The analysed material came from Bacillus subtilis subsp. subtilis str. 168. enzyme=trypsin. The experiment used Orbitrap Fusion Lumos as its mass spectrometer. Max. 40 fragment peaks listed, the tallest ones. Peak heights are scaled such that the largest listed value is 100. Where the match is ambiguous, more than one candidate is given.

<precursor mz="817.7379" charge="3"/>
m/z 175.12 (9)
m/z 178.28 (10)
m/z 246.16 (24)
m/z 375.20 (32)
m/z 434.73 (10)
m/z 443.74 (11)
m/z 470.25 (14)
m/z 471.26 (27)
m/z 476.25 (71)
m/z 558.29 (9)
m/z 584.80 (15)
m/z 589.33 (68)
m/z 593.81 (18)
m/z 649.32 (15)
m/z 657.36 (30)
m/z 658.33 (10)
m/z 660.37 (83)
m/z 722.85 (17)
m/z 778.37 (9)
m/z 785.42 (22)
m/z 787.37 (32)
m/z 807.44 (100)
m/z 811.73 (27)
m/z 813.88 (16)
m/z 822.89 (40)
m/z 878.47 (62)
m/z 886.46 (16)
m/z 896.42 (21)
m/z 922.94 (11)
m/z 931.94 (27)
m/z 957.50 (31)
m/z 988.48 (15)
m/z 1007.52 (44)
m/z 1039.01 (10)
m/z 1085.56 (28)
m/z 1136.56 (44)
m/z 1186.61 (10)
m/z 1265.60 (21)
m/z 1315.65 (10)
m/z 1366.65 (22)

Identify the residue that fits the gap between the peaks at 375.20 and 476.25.
That is a gap of 101.05, so it matches threonine (T) (residue mass 101.05).

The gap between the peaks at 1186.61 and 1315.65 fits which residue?
The gap comes to 129.04. The residue that fits is glutamate (E), residue mass 129.04.

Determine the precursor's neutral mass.
Neutral mass: 2450.192 Da; formula: (m/z − 1.00728) × 3.

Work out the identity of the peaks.
y1 = 175.12, y2 = 246.16, y3 = 375.20, b9-H2O²⁺ = 434.73, b9²⁺ = 443.74, b10-H2O²⁺ = 470.25, b5 = 471.26, y4 = 476.25, b6 = 558.29, b12-H2O²⁺ = 584.80, y5 = 589.33, b12²⁺ = 593.81, b13-H2O²⁺ = 649.32, b7 = 657.36, b13²⁺ = 658.33, y6 = 660.37, b14²⁺ = 722.85, b15-H2O²⁺ = 778.37, b8 = 785.42, b15²⁺ = 787.37, y7 = 807.44, precursor-H2O³⁺ = 811.73, b16-H2O²⁺ = 813.88, b16²⁺ = 822.89, y8 = 878.47, b9 = 886.46, b17²⁺ = 896.42, b18-H2O²⁺ = 922.94, b18²⁺ = 931.94, b10 = 957.50, b19²⁺ = 988.48, y9 = 1007.52, b20²⁺ = 1039.01, b11 = 1085.56, y10 = 1136.56, b12 = 1186.61, y11 = 1265.60, b13 = 1315.65, y12 = 1366.65

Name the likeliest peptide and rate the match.
KGDAVSVQTAQTEEEAFALTEAR
Conf.: 0.99

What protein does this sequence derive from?
Glycolate oxidase subunit GlcD (glcD, P94535), residues 301 to 323.